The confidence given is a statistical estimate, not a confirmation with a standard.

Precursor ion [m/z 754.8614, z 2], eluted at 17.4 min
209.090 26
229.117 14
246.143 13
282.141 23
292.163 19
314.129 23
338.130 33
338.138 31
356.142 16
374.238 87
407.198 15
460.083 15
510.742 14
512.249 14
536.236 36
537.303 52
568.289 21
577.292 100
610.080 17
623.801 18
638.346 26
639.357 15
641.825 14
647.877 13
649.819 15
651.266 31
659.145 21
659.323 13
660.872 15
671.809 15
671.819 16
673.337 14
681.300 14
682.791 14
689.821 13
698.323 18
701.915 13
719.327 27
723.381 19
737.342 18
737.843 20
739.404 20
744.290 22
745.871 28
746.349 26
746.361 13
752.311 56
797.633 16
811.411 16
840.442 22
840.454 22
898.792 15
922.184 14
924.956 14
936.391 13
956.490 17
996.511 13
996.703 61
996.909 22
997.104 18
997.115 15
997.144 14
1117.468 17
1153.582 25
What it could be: {"EPEPTDTTTYKNL": "firm, 99%"}
Modified residues: none
Theoretical neutral mass: 1507.7042 Da
Matched intensity: 44%
Species: Mus musculus
Ion assignments:
| m/z | ion |
|---|---|
| 246.143 | y2 |
| 374.238 | y3 |
| 537.303 | y4 |
| 638.346 | y5 |
| 739.404 | y6 |
| 840.442 | y7 |
| 1153.582 | y10 |
| 577.292 | y10 2+ |
| 356.142 | b3 |
| 229.117 | y2-NH3 |
| 568.289 | y10-H2O 2+ |
| 209.090 | b2-H2O |
| 338.138 | b3-H2O |
| 536.236 | b5-H2O |
| 651.266 | b6-H2O |
| 752.311 | b7-H2O |
| 1117.468 | b10-H2O |
| 746.349 | p-NH3 2+ |
| 292.163 | int YK |

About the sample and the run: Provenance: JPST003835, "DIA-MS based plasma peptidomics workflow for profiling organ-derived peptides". The sample material stems from Mus musculus. Recorded for this sample: material: cerebellum; extract: endogenous peptide extract. The peptides went into the measurement without being digested by a protease. Acquisition instrument: timsTOF HT.